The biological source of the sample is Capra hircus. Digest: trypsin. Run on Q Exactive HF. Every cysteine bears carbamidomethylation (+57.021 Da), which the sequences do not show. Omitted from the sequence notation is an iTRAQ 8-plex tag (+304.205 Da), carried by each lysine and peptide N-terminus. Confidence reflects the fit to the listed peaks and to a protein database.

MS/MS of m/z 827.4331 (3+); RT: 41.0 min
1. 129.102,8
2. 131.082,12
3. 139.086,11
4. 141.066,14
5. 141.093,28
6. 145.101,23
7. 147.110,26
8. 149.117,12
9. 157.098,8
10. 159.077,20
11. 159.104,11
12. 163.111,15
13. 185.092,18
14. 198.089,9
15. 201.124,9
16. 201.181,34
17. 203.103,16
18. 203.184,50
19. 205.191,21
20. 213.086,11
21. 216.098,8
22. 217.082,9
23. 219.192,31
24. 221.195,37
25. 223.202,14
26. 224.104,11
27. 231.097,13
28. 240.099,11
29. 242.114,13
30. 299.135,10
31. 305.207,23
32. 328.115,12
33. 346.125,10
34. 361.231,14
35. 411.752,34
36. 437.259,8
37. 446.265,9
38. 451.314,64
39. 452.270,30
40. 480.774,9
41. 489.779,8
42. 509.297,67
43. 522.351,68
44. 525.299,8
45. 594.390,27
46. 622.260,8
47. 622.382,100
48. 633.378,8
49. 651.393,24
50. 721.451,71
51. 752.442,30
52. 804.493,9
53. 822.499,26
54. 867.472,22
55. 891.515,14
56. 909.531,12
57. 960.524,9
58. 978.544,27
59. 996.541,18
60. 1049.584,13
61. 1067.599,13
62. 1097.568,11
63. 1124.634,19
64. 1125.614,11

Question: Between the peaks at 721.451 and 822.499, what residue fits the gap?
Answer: gap=101.048; residue=threonine (T); residue mass=101.048

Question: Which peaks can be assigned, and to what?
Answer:
- y1 +K, 451.314
- y2 +A, 522.351
- y3 +E, 651.393
- y4 +T, 752.442
- y5 +D, 867.472
- y7 +TE, 1097.568
- b2 +FG, 509.297
- b3 +I, 622.382
- b4 +V, 721.451
- b5 +T, 822.499
- b6 +S, 909.531
- b8 +SA, 1067.599
- b9 +G, 1124.634
- y3-H2O, 633.378
- b5-H2O, 804.493
- b6-H2O, 891.515
- b7-H2O, 978.544
- b8-H2O, 1049.584
- a3, 594.390
- int(SA-CO), 131.082
- int(SA-H2O), 141.066
- int(SA), 159.077
- int(TT-H2O), 185.092
- int(VT), 201.124
- int(TT), 203.103
- int(TE-H2O), 213.086
- int(SAG), 216.098
- int(DT), 217.082
- int(TE), 231.097
- int(TED), 346.125

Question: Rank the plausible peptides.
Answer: FGIVTSSAGTGTTEDTEAK [firm, 99%]

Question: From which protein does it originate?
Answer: SAP domain-containing protein (A0A8C2NBW6), residues 180 to 198; number of other genes with the same peptide: 1.

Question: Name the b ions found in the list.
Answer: b2, b3, b4, b5, b6, b8 and b9.